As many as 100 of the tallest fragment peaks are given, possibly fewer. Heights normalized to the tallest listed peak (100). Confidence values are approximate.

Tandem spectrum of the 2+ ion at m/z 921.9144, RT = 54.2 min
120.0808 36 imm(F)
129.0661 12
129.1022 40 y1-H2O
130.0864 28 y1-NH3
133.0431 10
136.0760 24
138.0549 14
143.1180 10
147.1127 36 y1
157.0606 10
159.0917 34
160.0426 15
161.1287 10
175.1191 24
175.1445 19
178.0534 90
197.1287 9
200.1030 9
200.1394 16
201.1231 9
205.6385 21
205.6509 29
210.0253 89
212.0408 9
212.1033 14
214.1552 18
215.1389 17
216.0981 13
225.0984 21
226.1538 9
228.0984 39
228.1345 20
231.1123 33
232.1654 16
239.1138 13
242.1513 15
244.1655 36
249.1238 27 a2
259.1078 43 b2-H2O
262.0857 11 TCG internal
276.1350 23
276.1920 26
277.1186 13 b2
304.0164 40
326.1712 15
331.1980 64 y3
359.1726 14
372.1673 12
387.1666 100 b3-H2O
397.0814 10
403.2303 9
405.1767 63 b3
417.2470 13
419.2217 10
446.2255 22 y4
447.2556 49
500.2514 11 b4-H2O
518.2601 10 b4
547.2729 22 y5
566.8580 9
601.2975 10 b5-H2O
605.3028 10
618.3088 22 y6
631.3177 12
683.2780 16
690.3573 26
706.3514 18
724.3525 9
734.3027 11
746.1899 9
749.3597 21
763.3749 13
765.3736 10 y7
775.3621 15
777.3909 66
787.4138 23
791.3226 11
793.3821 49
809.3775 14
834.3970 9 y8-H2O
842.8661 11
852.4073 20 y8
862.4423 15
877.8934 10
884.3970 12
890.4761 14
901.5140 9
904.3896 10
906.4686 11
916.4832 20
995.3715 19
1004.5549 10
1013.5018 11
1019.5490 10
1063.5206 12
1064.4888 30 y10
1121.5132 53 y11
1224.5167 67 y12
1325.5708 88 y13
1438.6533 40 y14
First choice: EFQITCGPDSFATDPSK, probability 95%
Elemental formula: C80H119N19O29S; Error: +0.0 ppm; Explained intensity: 38%; Source protein: Presequence protease, mitochondrial (PITRM1, Q5JRX3); Position in protein: 308-324; Species: Homo sapiens; Measured neutral mass: 1841.814 Da; Order not shown by the fragments: E1-F2, P8-D9, P15-S16

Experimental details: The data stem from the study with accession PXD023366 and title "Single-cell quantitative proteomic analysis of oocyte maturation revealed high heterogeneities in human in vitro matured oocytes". Sample species: Homo sapiens. Single-cell label-free proteomics compared human oocytes at the germinal vesicle (immature) stage with metaphase II oocytes matured in vitro or in vivo, to describe protein changes during maturation and heterogeneity of in vitro matured oocytes. Several oocytes were often taken from the same donor. The sample: material: oocyte (single cell); time: germinal vesicle stage; treatment: none (immature). The peptides come from proteins digested with trypsin. For these measurements the instrument was Q Exactive HF and fragmentation was done by HCD.